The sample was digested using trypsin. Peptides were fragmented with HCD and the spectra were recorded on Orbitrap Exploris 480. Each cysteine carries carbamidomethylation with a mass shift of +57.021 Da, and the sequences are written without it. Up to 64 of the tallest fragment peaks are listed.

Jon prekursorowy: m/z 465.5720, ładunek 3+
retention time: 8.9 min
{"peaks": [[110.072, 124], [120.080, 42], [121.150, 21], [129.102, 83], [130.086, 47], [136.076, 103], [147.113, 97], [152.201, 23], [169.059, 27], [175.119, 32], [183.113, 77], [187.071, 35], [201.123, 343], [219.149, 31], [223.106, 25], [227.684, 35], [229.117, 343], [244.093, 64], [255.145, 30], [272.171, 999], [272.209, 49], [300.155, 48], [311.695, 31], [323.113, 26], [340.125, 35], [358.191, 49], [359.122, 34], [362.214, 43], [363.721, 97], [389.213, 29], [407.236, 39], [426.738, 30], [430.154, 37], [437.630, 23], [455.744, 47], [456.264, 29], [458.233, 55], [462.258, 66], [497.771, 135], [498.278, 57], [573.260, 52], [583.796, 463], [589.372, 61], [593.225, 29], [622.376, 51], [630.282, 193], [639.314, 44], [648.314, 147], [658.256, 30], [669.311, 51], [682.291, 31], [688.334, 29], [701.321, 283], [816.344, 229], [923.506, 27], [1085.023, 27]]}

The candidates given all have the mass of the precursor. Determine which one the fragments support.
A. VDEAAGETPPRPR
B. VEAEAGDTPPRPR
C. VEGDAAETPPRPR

C (VEGDAAETPPRPR). A count of matched b and y ions gives 7 for A, 9 for B and 12 for C.

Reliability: 0.99
Explained peaks:
175.119: y1
272.171: y2
622.376: y5
311.695: y5++
362.214: y6++
426.738: y7++
923.506: y8
462.258: y8++
497.771: y9++
583.796: y11++
648.314: y12++
229.117: b2
255.145: y2-NH3
639.314: y12-H2O++
201.123: a2
169.059: internal EG-H2O
187.071: internal EG
244.093: internal GDA